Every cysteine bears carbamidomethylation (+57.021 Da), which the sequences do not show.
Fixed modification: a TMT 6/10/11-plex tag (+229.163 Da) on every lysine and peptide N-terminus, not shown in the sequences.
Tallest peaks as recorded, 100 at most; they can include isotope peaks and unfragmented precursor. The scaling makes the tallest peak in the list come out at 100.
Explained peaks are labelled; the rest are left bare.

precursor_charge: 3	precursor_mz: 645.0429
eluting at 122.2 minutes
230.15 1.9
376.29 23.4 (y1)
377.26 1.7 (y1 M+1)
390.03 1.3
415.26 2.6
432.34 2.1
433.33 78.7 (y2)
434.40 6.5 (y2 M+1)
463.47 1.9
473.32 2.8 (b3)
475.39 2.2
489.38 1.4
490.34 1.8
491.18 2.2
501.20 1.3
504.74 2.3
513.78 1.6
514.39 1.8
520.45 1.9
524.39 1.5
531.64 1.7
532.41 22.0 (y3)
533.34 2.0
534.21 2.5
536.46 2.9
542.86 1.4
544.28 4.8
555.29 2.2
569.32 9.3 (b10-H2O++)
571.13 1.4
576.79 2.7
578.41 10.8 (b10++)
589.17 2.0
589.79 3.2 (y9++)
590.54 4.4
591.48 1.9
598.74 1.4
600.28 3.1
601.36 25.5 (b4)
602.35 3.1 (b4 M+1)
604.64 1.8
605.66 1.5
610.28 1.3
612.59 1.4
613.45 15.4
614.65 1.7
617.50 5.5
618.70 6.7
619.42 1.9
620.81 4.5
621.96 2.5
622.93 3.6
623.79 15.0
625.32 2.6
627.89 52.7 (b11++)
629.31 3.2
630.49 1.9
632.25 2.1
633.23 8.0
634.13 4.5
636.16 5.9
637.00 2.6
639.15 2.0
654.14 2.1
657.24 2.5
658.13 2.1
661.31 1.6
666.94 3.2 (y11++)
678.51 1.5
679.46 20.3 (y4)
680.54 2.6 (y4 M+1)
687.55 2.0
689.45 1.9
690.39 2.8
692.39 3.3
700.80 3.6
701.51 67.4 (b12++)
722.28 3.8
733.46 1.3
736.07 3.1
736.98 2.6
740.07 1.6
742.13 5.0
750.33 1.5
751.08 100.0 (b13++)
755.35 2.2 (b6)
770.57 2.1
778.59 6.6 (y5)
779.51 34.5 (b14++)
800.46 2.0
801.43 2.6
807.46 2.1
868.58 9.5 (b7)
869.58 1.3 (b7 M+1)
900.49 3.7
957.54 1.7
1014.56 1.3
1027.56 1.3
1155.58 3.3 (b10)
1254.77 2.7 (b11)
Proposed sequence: SGVQPGIGTEVFVGK
Reliability: 0.99
Could also be: -
Monoisotopic mass: 1932.1086 Da
Precursor error: -0.9 ppm
Matched intensity: 69%
Bond coverage: 9 of 14
From protein: Heterogeneous nuclear ribonucleoprotein R (HNRNPR, O43390)
Residues: 157-171
Specificity: one end was not made by the enzyme
Order not shown by the fragments: S1-V3, P5-G6, G8-E10

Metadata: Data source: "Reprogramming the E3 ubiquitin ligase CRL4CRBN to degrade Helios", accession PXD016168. The sample material stems from Homo sapiens. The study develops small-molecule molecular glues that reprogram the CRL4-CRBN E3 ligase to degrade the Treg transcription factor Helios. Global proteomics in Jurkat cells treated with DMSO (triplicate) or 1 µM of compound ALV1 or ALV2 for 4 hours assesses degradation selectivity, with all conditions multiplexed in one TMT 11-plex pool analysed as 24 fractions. Sample conditions: run type: fraction series; strain: Jurkat; material: cells; health: T-cell acute lymphoblastic leukemia cell line; time: 4 hours; tmt channels: vehicle (DMSO) x3, ALV1 1 µM, ALV2 1 µM; fraction: 9. Enzyme used for proteolysis: trypsin. MS/MS on Orbitrap Fusion Lumos, fragmentation by CID. Fragment tolerance: 0.5 m/z.